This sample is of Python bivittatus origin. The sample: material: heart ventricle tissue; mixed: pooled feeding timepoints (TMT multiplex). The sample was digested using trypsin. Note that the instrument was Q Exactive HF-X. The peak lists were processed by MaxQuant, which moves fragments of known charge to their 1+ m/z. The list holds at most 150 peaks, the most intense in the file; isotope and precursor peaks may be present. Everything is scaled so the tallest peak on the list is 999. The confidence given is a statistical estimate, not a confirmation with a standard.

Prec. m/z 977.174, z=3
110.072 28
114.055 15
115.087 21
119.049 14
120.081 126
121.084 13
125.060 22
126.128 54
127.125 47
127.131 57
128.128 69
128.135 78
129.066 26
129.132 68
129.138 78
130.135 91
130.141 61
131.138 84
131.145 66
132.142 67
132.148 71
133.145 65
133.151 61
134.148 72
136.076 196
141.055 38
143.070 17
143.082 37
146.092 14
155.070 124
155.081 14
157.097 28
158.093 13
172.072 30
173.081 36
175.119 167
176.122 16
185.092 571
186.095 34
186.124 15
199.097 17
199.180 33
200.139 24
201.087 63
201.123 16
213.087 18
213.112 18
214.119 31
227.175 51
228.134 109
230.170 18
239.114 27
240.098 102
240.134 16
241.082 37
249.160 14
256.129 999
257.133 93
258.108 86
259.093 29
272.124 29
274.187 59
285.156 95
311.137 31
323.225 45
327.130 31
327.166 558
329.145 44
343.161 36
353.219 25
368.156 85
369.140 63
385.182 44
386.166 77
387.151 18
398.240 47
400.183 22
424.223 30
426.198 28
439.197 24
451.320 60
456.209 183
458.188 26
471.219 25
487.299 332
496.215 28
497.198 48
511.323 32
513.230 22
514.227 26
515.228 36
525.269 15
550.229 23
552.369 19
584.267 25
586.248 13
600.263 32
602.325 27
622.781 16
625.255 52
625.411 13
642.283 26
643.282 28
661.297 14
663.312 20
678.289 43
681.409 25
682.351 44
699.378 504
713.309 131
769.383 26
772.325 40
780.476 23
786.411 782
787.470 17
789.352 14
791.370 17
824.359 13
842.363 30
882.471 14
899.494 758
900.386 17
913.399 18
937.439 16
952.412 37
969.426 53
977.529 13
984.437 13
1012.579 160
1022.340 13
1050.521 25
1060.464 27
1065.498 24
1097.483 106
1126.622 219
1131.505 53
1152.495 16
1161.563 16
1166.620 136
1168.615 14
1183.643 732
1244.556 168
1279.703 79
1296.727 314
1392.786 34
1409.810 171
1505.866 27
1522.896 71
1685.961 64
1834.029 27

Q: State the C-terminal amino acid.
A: Arginine (R)

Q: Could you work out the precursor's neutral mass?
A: Result 2928.500 Da; calc: (m/z − 1.00728) × 3.

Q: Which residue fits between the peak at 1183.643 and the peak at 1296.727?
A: Spacing 113.084 -> leucine or isoleucine (L/I), residue mass 113.084.

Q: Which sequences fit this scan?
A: (ac)-AAAAEQEQQQFYLLLGNLLSPDNVVR (very high, 99%)

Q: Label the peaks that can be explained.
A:
y1: 175.119
y2: 274.187
y4: 487.299
y5: 602.325
y6: 699.378
y7: 786.411
y8: 899.494
y9: 1012.579
y10: 1126.622
y11: 1183.643
y12: 1296.727
y13: 1409.810
y14: 1522.896
y15: 1685.961
b1: 114.055
b2: 185.092
b3: 256.129
b4: 327.166
b5: 456.209
b6: 584.267
b7: 713.309
b9: 969.426
b10: 1097.483
b11: 1244.556
y1-NH3: 158.093
y6-NH3: 682.351
y7-NH3: 769.383
y8-NH3: 882.471
y11-NH3: 1166.620
y12-NH3: 1279.703
y13-NH3: 1392.786
y14-NH3: 1505.866
a2: 157.097
a3: 228.134
internal AA-CO: 115.087
internal AA: 143.082
internal GN: 172.072
internal NV-CO: 186.124
internal LL-CO: 199.180
internal AE: 201.087
internal LS: 201.123
internal PD: 213.087
internal NV: 214.119
internal LL: 227.175
internal EQ-H2O: 240.098
internal EQ: 258.108
internal AAE: 272.124
internal LGN: 285.156
internal FY: 311.137
internal PDN: 327.130
internal AEQ: 329.145
internal AAAE: 343.161
internal QEQ-H2O: 368.156
internal EQE-H2O: 369.140
internal QQQ: 385.182
internal QEQ: 386.166
internal EQE: 387.151
internal LLGN: 398.240
internal AAEQ: 400.183
internal FYL: 424.223
internal PDNV: 426.198
internal QFY: 439.197
internal AEQE: 458.188
internal QEQQ: 514.227
internal PDNVV: 525.269
imm. F: 120.081
imm. Y: 136.076
reporter ion: 126.128
reporter ion: 127.125
reporter ion: 127.131
reporter ion: 128.128
reporter ion: 128.135
reporter ion: 129.132
reporter ion: 129.138
reporter ion: 130.135
reporter ion: 130.141
reporter ion: 131.138
reporter ion: 131.145
reporter ion: 132.142
reporter ion: 132.148
reporter ion: 133.145
reporter ion: 133.151
reporter ion: 134.148
imm. F 13C: 121.084
y1 13C: 176.122
b2 13C: 186.095
b3 13C: 257.133

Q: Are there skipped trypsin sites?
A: No site was missed.

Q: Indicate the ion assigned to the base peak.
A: The signal at m/z 256.129 corresponds to b3, namely the first 3 residues (AAA), charge 1+.